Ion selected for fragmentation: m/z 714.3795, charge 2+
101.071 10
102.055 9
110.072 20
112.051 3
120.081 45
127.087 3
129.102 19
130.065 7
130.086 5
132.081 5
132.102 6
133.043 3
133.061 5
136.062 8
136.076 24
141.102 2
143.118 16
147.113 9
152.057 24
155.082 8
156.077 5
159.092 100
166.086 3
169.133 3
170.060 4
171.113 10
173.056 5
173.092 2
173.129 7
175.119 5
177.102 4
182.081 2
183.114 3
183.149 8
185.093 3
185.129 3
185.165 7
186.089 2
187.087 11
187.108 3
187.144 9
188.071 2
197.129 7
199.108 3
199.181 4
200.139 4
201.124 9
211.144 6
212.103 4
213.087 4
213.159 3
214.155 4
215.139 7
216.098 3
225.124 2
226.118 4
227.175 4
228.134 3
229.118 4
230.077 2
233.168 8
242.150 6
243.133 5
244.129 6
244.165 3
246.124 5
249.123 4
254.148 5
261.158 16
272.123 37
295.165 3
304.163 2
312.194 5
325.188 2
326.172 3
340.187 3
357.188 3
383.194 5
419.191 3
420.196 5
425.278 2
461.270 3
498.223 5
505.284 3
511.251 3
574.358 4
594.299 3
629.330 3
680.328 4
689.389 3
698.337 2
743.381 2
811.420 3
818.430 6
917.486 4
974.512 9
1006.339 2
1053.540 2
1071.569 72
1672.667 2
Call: GLWPGVEDLSLNK, 0.99
Theoretical neutral mass: 1426.7456 Da; Precursor error: -0.8 ppm; Matched intensity: 40%; Backbone bonds with an ion: 10 of 12; Protein match: Lysophospholipid acyltransferase 5 (Lpcat3, Q91V01); Residues: 18-30; Protein's organism: Mus musculus; Neutral mass: 1426.744 Da; Residues the ladder does not order: G1-L2, S10-L11
Fragment matches:
147.113,y1
261.158,y2
461.270,y4
574.358,y5
689.389,y6
818.430,y7
917.486,y8
974.512,y9
1071.569,y10
629.330,y11++
171.113,b2
357.188,b3
129.102,y1-H2O
130.086,y1-NH3
244.129,y2-NH3
1053.540,y10-H2O
143.118,a2
254.148,internal PGV
383.194,internal PGVE
498.223,internal PGVED
102.055,E immonium
159.092,W immonium

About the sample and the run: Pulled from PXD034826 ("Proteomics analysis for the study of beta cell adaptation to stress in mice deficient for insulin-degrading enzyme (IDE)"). The sample derives from Mus musculus. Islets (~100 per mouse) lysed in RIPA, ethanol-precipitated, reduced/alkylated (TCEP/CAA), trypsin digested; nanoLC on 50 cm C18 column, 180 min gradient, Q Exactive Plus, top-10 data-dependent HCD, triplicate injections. Enzyme used for proteolysis: trypsin. Fragments with a clear isotope pattern were recalculated as singly charged ions.